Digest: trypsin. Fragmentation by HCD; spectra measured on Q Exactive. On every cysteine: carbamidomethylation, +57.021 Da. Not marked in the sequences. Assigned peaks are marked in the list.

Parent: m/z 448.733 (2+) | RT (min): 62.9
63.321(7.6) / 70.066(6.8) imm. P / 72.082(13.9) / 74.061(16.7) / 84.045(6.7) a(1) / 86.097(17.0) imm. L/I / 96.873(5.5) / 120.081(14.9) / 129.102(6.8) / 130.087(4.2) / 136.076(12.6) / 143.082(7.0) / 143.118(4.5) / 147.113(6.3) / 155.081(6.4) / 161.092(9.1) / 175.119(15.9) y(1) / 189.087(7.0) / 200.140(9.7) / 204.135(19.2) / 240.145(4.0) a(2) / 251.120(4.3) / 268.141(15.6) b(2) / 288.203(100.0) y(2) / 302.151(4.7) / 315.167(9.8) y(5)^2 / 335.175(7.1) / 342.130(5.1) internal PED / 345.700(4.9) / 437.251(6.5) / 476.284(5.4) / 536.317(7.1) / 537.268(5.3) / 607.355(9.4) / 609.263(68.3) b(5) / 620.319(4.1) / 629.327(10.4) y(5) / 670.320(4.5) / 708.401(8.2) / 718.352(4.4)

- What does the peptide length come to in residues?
  Residue count: 7.

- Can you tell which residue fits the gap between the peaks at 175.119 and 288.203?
  Difference 113.084, in line with leucine or isoleucine (L/I) (residue mass 113.084).

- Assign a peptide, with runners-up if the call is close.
  [-17.0265]-QRPEDIR, 85% / none of these, 15%
Another precursor seems to contribute: TSTAVYVR/2 at m/z 448.75, with b(2) 189.087, y(3) 437.251, y(4) 536.317, y(5) 607.355, y(6) 708.401